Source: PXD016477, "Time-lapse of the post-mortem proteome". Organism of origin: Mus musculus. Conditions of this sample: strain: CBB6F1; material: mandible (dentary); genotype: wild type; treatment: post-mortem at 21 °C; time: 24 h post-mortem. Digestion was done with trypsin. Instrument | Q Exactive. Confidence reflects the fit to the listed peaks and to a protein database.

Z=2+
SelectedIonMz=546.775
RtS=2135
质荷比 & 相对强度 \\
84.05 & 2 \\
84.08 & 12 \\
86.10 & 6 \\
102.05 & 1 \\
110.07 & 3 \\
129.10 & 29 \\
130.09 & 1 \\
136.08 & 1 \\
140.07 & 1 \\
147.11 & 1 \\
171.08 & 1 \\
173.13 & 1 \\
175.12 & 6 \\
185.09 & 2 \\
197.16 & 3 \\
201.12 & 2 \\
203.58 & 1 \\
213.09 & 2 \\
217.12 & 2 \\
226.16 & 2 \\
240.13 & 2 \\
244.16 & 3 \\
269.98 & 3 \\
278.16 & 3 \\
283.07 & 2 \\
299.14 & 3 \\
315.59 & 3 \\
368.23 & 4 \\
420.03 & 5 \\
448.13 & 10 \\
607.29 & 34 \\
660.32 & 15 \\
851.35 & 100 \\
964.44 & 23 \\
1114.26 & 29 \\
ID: KIEDNGNFR
Conf.: strong
Elemental formula: C46H73N15O16 | Backbone bonds with an ion: 4 of 8 | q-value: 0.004
Peaks accounted for: 84.08 is immonium K-NH3; 86.10 is immonium L/I; 102.05 is immonium E; 175.12 is y_1; 607.29 is y_5; 851.35 is y_7; 964.44 is y_8